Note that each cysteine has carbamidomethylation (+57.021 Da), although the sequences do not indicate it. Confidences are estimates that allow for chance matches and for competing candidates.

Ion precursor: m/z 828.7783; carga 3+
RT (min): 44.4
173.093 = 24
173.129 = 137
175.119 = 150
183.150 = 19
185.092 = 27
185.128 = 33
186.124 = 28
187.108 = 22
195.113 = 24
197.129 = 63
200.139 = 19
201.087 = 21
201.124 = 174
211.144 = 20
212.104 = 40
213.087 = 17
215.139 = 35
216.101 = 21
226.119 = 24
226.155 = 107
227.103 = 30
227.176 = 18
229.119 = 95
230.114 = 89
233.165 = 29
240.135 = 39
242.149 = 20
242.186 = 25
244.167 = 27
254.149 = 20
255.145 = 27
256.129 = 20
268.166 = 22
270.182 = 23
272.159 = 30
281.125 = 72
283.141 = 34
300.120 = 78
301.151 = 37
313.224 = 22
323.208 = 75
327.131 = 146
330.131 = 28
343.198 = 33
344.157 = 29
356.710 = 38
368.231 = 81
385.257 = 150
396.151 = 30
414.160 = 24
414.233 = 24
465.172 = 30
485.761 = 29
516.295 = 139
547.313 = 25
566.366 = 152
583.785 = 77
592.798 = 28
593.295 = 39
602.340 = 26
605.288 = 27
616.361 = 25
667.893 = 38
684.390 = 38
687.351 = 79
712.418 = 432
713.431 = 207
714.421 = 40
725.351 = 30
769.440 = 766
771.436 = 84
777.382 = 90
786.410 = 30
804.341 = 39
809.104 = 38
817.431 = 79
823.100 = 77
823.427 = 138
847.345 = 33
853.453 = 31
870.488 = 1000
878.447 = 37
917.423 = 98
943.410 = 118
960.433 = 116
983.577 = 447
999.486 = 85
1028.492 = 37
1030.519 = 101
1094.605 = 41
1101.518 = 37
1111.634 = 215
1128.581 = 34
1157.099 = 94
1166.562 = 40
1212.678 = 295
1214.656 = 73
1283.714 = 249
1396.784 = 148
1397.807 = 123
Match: [+43.0058]-KGDSSAEELKLATQLTGPVMPIR 0.80; alternatively K[+43.0058]GDSSAEELKLATQLTGPVMPIR 0.05
The peaks do not settle the modification site.
Species: Mus musculus
Assigned peaks for the first candidate:
870.488,y8
769.440,y7
983.577,y9
712.418,y6
1212.678,y11
1283.714,y12
1111.634,y10
385.257,y3
175.119,y1
1396.784,y13
327.131,b3-17
516.295,y4
943.410,b9-17
960.433,b9
1157.099,y22^2
230.114,internal TQ
368.231,y3-17
687.351,b13^2
823.100,precursor-17^3
197.129,internal PV
1094.605,y10-17
212.104,b2-17
593.295,b11-17^2 isotope
356.710,y6^2
878.447,b17-17^2
301.151,internal ATQ
215.139,internal LT
283.141,internal ATQ-18
847.345,b8
185.128,internal LA
343.198,internal TQL
853.453,y8-17
272.159,internal LTG
344.157,b3
330.131,internal AEE
592.798,b11-17^2
547.313,y10-18^2
242.186,internal LK
414.233,internal LATQ
173.093,internal AT
414.160,b4-17
313.224,internal KLA
201.087,internal AE
216.101,b4^2
242.149,internal QL
254.149,internal GPV
211.144,internal PI
256.129,internal TGP
183.150,internal PI-28

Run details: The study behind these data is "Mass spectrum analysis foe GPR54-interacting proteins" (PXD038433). Sample: Mus musculus. Conditions of this sample: strain: RAW264.7; material: macrophage cell line whole-cell lysate; time: 20 minutes; extract: anti-Gpr54 immunoprecipitation, on-bead tryptic digest. Protein digestion was performed with trypsin. Spectra were recorded on Q Exactive using HCD fragmentation.